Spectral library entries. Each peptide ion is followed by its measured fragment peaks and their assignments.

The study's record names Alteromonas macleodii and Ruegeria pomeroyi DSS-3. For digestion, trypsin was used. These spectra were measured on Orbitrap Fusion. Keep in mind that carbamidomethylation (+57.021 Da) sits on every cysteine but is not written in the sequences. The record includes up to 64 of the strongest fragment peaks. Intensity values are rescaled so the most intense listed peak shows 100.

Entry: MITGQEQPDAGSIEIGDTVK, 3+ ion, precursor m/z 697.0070
167.081 23
172.115 24
173.128 29
175.119 45
183.112 35
185.092 26
186.087 17
197.128 27
200.140 17
201.123 22
205.097 18
211.107 30
213.087 81
215.139 27
217.137 100 a2
218.148 18
228.134 55
240.097 19
243.108 32
243.134 19
245.131 36 b2
249.159 20
258.108 29
274.103 18 int. GDT
284.122 26 int. PDA
287.134 31 int. TGQ
289.187 27
339.166 29
346.179 17 b3
347.228 32 y3
356.192 50
416.175 24 int. TGQE
418.228 45
517.295 23
519.276 79 y5
520.791 37
544.231 17
573.768 21
574.267 27
632.362 67 y6
648.338 28
651.331 20 y13++
660.303 19 b6
670.327 20
743.398 18 y7-H2O
743.842 20
757.362 40
761.403 99 y7
775.341 66
776.359 21
777.379 48
788.358 34 b7
844.457 29
874.490 36 y8
888.411 31
905.435 66
1018.540 33 y10
1019.511 32
1030.549 46
1036.478 49
1040.572 67
1089.571 24 y11
1118.514 20
1301.651 24 y13
Assignment confidence: almost certain

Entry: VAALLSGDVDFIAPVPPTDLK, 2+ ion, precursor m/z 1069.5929
169.134 1 int. PV-CO
171.113 11 b2
175.119 4
186.086 3
187.107 2
197.129 5 int. PV
211.144 4
227.175 1 int. LL
242.150 25 b3
256.165 8 int. AAL
260.086 1 int. SGD
260.196 3 y2
284.197 3
300.129 1
310.211 3
311.171 4
327.238 8 a4
340.184 1
341.255 1
355.234 12 b4
368.192 3
369.249 10 int. AALL
411.187 10 int. PPTD
413.212 1
423.297 3
424.255 4
440.324 2 a5
448.255 1
468.317 5 b5
474.180 1
524.271 3 int. PPTDL
542.283 7
573.326 6 y5
621.256 1
652.368 7 y6-H2O
670.376 100 y6
675.374 1
727.402 4 b8
734.337 1
746.413 3
775.331 1
805.367 1
826.458 1 b9
847.405 1
861.437 3
866.498 19 y8
937.537 17 y9
941.499 2 b10
962.488 1
1050.623 4 y10
1063.532 3
1088.563 3 b11
1197.686 5 y11
1226.594 4
1312.689 5
1313.729 6
1314.716 1
1411.750 3
1412.791 3
1583.833 5 y15
1670.862 7 y16
1671.859 8 y16 13C
1783.928 2 y17
1784.951 4
Assignment confidence: almost certain

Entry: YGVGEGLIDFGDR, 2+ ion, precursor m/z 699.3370
157.097 12 int. GV
157.133 23
159.091 13
171.113 14 int. GL
173.092 38
175.119 63 y1
185.128 23
185.164 15
187.071 18 int. GE
193.097 12 a2
197.128 11
199.108 10
201.087 13
213.159 10
215.138 10
221.092 62 b2
226.118 11
227.102 14
228.133 14
242.150 40
244.092 16 int. GEG
244.129 19
258.107 14
258.145 13
261.156 11
270.107 19
270.181 10
272.171 12
276.169 10
283.144 25
300.153 10 int. EGL
329.181 10
347.167 15 y3
359.204 28
369.174 10
370.211 10
390.197 14
474.228 18
489.269 17 int. LIDF
494.235 85 y4
502.251 22
557.822 21
573.299 13
588.336 13
609.259 38 y5
687.406 12
689.354 10
701.355 16
715.358 10
722.344 45 y6
758.440 32
835.427 18 y7
857.511 28
861.397 24
873.403 18
892.451 71 y8
987.448 25
1008.472 22
1021.494 20 y9
1027.616 21
1045.529 12
1078.514 100 y10
1212.558 11
1234.604 17 y12
Assignment confidence: almost certain

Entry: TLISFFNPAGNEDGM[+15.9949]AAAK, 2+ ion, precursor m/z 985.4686
175.119 71
187.144 33 a2
201.123 9 y2-NH3
207.113 9
215.139 47 b2
218.150 7 y2
219.149 100
235.107 12
247.144 58
262.119 10
289.187 9 y3
328.224 9 b3
345.225 12
360.224 7 y4
376.186 20
397.246 11 b4-H2O
413.219 9
415.254 8 b4
420.756 19
431.228 14
474.268 31
500.287 13
544.315 7 b5-H2O
564.279 16 y6
571.321 15
574.255 10 y12++
578.298 8
589.293 8
663.345 8
684.403 9
797.425 16
860.448 7
907.461 16
915.416 12 y10-CH4SO
917.467 12
974.491 32 b9-NH3
976.504 17
979.395 17
1043.511 10
1045.535 9
1046.512 14
1050.448 8 y11
1083.504 46 y12-CH4SO
1102.546 40
1111.027 10
1111.526 15
1129.501 8 y12-H2O
1147.504 75 y12
1167.566 17
1197.549 11 y13-CH4SO
1215.632 24
1261.556 25 y13
1266.685 12
1285.613 8
1289.123 27
1344.609 12 y14-CH4SO
1345.621 13 y14-CH4SO 13C
1354.639 30
1362.595 9
1408.613 15 y14
1429.746 9
1493.635 13
1578.734 7
1794.905 29
Assignment confidence: almost certain